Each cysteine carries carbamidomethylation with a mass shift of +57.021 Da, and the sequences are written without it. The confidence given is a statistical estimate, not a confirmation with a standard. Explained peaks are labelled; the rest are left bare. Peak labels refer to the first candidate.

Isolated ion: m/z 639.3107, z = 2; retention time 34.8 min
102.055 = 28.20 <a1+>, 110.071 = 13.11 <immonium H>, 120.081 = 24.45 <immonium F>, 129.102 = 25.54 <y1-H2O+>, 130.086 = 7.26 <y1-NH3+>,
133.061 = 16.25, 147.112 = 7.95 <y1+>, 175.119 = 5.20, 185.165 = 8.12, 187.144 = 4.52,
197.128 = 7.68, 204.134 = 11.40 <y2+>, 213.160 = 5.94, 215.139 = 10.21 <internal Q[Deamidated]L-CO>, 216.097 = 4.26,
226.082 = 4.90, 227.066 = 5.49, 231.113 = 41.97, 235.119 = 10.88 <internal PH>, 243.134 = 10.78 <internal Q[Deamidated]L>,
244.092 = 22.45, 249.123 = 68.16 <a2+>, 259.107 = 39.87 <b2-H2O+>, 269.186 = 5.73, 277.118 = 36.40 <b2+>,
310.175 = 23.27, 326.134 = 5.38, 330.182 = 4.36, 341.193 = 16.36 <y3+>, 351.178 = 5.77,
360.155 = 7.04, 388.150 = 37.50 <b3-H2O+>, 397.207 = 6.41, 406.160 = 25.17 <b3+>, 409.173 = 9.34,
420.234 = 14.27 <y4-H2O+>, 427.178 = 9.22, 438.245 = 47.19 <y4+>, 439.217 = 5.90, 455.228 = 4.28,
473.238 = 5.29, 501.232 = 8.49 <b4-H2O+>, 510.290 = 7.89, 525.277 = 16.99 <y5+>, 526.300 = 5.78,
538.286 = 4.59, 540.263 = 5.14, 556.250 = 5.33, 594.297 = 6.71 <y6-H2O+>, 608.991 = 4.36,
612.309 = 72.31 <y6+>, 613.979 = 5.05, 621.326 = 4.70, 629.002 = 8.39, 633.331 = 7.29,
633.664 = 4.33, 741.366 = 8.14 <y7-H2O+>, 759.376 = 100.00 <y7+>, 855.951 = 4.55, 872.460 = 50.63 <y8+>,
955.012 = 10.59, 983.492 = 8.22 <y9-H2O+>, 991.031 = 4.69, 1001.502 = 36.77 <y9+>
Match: EFQ[Deamidated]LFSSPHGK
Reliability: very high, 99%
Mods: deamidation on Q3; Calculated monoisotopic mass: 1276.6088 Da; Error: -1.5 ppm; Explained intensity: 71%; Cleavages seen: 9 of 10; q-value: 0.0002; Taxon: Homo sapiens; Measured neutral mass: 1276.607 Da

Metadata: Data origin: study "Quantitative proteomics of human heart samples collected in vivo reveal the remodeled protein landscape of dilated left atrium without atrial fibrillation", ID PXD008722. Sampled organism(s): Homo sapiens. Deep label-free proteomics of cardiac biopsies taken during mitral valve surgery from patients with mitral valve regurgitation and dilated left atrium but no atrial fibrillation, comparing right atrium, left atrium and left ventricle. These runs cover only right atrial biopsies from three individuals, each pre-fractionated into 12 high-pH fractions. Sample conditions: material: right atrium biopsy; clinical group: mitral valve regurgitation; fraction: 11. The digest was prepared with trypsin. Tandem mass spectra were obtained on Q Exactive by means of HCD fragmentation.